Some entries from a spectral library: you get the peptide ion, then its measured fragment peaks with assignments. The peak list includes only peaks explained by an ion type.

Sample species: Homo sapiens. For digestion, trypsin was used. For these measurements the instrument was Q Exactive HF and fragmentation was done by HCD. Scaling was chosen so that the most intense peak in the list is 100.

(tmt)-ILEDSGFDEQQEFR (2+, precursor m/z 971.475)
112.087; 4 = imm(R-NH3)
120.081; 24 = imm(F)
158.093; 11 = y1-NH3
175.119; 20 = y1
230.170; 100 = cleaved tag
240.098; 9 = int EQ-H2O
243.134; 4 = int LE
245.077; 5 = int ED
258.108; 4 = int EQ
305.161; 5 = y2-NH3
315.259; 27 = a1
322.187; 16 = y2
343.254; 28 = b1
456.338; 14 = b2
557.386; 2 = a3
585.381; 9 = b3
689.338; 3 = y5-H2O
700.408; 19 = b4
707.347; 8 = y5
787.441; 5 = b5
818.380; 3 = y6-H2O
836.389; 19 = y6
844.461; 10 = b6
951.418; 3 = y7
963.538; 3 = a7
991.533; 4 = b7
1106.556; 10 = b8
1235.601; 3 = b9
1242.538; 14 = y10
1357.568; 3 = y11
1486.610; 3 = y12
1487.611; 3 = y12 13C
1599.693; 3 = y13
1600.692; 6 = y13 13C
ID confidence: 0.99

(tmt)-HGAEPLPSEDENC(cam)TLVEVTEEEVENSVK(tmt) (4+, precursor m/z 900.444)
110.072; 8 = imm(H)
183.113; 8 = int VT-H2O
185.092; 7 = int PS
201.123; 19 = int VT
213.087; 16 = int TE-H2O
226.082; 8 = int EN-H2O
227.102; 8 = int EP
229.118; 17 = int VE
230.170; 54 = cleaved tag
231.098; 23 = int TE
241.082; 29 = int EE-H2O
244.093; 11 = int EN
245.077; 9 = int ED
248.147; 8 = b3^2
259.092; 28 = int EE
360.139; 8 = int TEE
361.195; 34 = b5^2
367.229; 10 = b1
376.276; 100 = y1
388.135; 7 = int EEE
424.250; 7 = b2
429.161; 12 = int PSED
475.344; 38 = y2
495.287; 25 = b3
558.203; 7 = int PSEDE
562.376; 32 = y3
596.336; 7 = a4
624.329; 70 = b4
659.392; 17 = y4-NH3
672.245; 7 = int PSEDEN
676.419; 34 = y4
696.336; 9 = b11^2
721.382; 12 = b5
787.450; 7 = y5-H2O
788.432; 10 = y5-NH3
805.462; 22 = y5
806.470; 38 = a6
834.466; 88 = b6
883.895; 10 = b14^2
904.526; 8 = y6
1505.705; 9 = b12
ID confidence: 0.99

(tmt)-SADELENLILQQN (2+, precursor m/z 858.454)
133.061; 22 = y1
199.180; 4 = int LI-CO
225.123; 5 = int EL-H2O
227.176; 3 = int LI
230.170; 12 = cleaved tag
242.150; 13 = int LQ
243.109; 35 = y2-H2O
243.134; 2 = int EL
244.093; 30 = y2-NH3
257.124; 6 = int QQ
261.119; 12 = y2
317.202; 6 = b1
357.176; 3 = int LEN
370.208; 3 = int LQQ
371.167; 13 = y3-H2O
372.151; 5 = y3-NH3
388.239; 5 = b2
502.263; 2 = y4
503.266; 41 = b3
604.314; 10 = a4
632.309; 60 = b4
717.398; 8 = a5
727.383; 3 = b5-H2O
745.393; 47 = b5
846.441; 6 = a6
874.435; 56 = b6
960.483; 12 = a7
970.467; 4 = b7-H2O
971.451; 4 = b7-NH3
988.478; 100 = b7
1073.567; 11 = a8
1083.550; 3 = b8-H2O
1101.562; 29 = b8
1214.648; 5 = b9
ID confidence: 0.99

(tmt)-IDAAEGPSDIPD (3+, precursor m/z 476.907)
224.103; 11 = int GPS-H2O
230.170; 100 = cleaved tag
231.097; 94 = y2
242.113; 9 = int GPS
282.108; 17 = int PSD-H2O
300.119; 34 = int PSD
343.253; 10 = b1
357.140; 15 = int GPSD
458.286; 77 = b2
501.325; 11 = a3
529.322; 73 = b3
572.363; 19 = a4
600.359; 51 = b4
729.400; 27 = b5
786.423; 24 = b6
ID confidence: 0.99

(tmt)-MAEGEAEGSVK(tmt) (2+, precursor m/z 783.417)
230.170; 100 = cleaved tag
333.215; 8 = a1
361.210; 10 = b1
376.275; 23 = y1
432.248; 6 = b2
533.295; 3 = a3
561.290; 7 = b3
618.311; 3 = b4
619.398; 11 = y4
719.359; 5 = a5
747.354; 10 = b5
818.390; 4 = b6
819.477; 4 = y6
947.436; 4 = b7
948.437; 4 = b7 13C
ID confidence: 0.99

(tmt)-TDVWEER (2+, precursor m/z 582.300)
112.087; 8 = imm(R-NH3)
158.093; 14 = y1-NH3
159.092; 17 = imm(W)
175.119; 47 = y1
230.170; 100 = cleaved tag
287.135; 5 = y2-NH3
304.162; 24 = y2
331.216; 7 = b1
446.245; 49 = b2
545.314; 22 = b3
703.400; 6 = a4
718.352; 18 = y5
731.393; 10 = b4
860.435; 9 = b5
ID confidence: 0.99